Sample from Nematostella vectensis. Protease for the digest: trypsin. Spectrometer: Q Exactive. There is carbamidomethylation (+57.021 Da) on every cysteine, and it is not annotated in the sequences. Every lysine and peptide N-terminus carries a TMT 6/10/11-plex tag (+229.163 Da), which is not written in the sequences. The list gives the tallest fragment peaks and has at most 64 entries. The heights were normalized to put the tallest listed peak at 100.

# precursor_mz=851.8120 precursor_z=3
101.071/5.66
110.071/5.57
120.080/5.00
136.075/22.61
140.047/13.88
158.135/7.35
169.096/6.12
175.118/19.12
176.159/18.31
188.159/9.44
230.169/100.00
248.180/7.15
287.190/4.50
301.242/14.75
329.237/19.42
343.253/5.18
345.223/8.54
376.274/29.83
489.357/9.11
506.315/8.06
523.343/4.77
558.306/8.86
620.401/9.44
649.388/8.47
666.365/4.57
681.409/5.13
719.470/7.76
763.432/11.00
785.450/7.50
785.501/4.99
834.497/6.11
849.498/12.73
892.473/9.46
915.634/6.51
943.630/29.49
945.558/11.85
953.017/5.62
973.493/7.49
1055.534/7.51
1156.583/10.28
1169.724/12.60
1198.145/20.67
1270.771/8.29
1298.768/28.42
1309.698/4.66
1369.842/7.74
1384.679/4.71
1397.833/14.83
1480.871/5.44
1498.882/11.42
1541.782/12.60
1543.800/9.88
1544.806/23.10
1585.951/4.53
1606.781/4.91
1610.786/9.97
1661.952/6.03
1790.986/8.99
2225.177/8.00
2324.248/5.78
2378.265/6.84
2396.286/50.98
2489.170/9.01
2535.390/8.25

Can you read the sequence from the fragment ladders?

The neutral mass calculated from the precursor m/z 851.8120 and charge 3+ is 2552.414 Da.

y ladder, read from the C-terminal end, beginning with water plus a proton (19.018):
y1 376.274: +357.256 = K(+229.16)
y2 489.357: +113.083 = L/I
y3 649.388: +160.031 = C(+57.02)
y4 763.432: +114.044 = N
y5 892.473: +129.041 = E
y6 1055.534: +163.061 = Y
y7 1156.583: +101.049 = T
y ion 1610.786: +454.203 = an unread stretch
y ion 2225.177: +614.391 = an unread stretch
Taking the last y ion from MH+ leaves 328.24 = V with the terminal +229.16

Reading the b ions from the N-terminus, with a proton (1.007) as the start:
b1 329.237: +328.230 = V with the terminal +229.16
b ion 943.630: +614.393 = an unread stretch
b ion 1169.724: +226.094 = a gap that fits E + P (order open)
b ion 1298.768: +129.044 = E
b ion 1397.833: +99.065 = V
b ion 1498.882: +101.049 = T
b ion 1661.952: +163.070 = Y
b ion 1790.986: +129.034 = E

The steps fix V{614.393}{226.094}EVTYENCLK, where a mass stands for residues that they leave open. Mass does not tell L from I, so L stands for either.

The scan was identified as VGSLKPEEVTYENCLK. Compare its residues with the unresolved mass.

Gap 614.393 -> GSLK[TMT6plex] (614.395)
Gap 226.094 -> PE (226.095)
Calculated mass 2552.413 Da; observed 2552.414 Da.

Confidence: 99%
Matched peaks: {"136.075": "imm. Y", "230.169": "tag ion", "301.242": "a1", "329.237": "b1", "376.274": "y1", "489.357": "y2", "649.388": "y3", "763.432": "y4", "892.473": "y5", "915.634": "a5", "943.630": "b5", "953.017": "b13++", "1055.534": "y6", "1156.583": "y7", "1169.724": "b7", "1270.771": "a8", "1298.768": "b8", "1369.842": "a9", "1397.833": "b9", "1480.871": "b10-H2O", "1498.882": "b10", "1610.786": "y11", "1661.952": "b11", "1790.986": "b12", "2225.177": "y15"}